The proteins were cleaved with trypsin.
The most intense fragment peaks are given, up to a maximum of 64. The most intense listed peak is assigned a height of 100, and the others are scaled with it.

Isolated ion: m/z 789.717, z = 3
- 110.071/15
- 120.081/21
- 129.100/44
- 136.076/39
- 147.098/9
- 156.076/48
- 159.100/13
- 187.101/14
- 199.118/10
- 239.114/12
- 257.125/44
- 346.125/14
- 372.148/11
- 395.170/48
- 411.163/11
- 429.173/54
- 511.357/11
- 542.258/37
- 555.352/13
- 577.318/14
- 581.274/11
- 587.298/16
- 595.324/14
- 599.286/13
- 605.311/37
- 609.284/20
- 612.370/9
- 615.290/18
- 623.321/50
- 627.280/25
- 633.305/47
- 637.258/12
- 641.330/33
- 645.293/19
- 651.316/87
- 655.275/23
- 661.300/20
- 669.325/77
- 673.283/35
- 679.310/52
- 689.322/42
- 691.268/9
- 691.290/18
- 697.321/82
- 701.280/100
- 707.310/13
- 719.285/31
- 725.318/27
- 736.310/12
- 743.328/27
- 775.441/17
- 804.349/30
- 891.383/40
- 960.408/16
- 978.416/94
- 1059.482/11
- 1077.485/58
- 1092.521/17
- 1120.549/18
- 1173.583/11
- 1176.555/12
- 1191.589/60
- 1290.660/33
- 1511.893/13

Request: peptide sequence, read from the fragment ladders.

The precursor ion (m/z 789.717, charge 3+) has a neutral mass of 2366.129 Da.

Reading from the C-terminal end, the y series starts at water plus a proton (19.018):
y1 156.076: +137.058 = H
y2 257.125: +101.049 = T
y3 372.148: +115.023 = D
y4 429.173: +57.025 = G
y5 542.258: +113.085 = L/I
y6 689.322: +147.064 = F
y7 804.349: +115.027 = D
y8 891.383: +87.034 = S
y9 978.416: +87.033 = S
y10 1077.485: +99.069 = V
y11 1176.555: +99.070 = V
The whole peptide (MH+) lies 1190.58 above the last y ion, matching residues not identified by this step

In the b series, reading runs from the N-terminus and begins at a proton (1.007):
b ion 555.352: +554.345 = residues not identified by this step
b ion 612.370: +57.018 = G
b ion 775.441: +163.071 = Y
b ion 1120.549: +345.108 = residues not identified by this step
b ion 1191.589: +71.040 = A
b ion 1290.660: +99.071 = V

These singly charged ions give only part of the sequence: [554.345]GY[345.108]AVVSSDFLGDTH. I and L are not distinguished.

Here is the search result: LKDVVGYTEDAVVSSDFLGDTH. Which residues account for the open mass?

The gap of 554.345 is LKDVV, calculated 554.343.
The gap of 345.108 is TED, calculated 345.117.
Its calculated mass is 2366.128 Da, and the precursor gives 2366.129.

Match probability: 99%
Annotated peaks:
| m/z | ion |
|---|---|
| 156.08 | y1 |
| 257.13 | y2 |
| 372.15 | y3 |
| 429.17 | y4 |
| 542.26 | y5 |
| 689.32 | y6 |
| 804.35 | y7 |
| 891.38 | y8 |
| 978.42 | y9 |
| 1077.49 | y10 |
| 1176.56 | y11 |
| 555.35 | b5 |
| 612.37 | b6 |
| 775.44 | b7 |
| 1120.55 | b10 |
| 1191.59 | b11 |
| 1290.66 | b12 |
| 239.11 | y2-H2O |
| 411.16 | y4-H2O |
| 960.41 | y9-H2O |
| 1059.48 | y10-H2O |
| 615.29 | y12-H2O++ |
| 1173.58 | b11-H2O |
| 587.30 | b11-H2O++ |
| 346.13 | internal TED |
| 110.07 | immonium H |
| 120.08 | immonium F |
| 136.08 | immonium Y |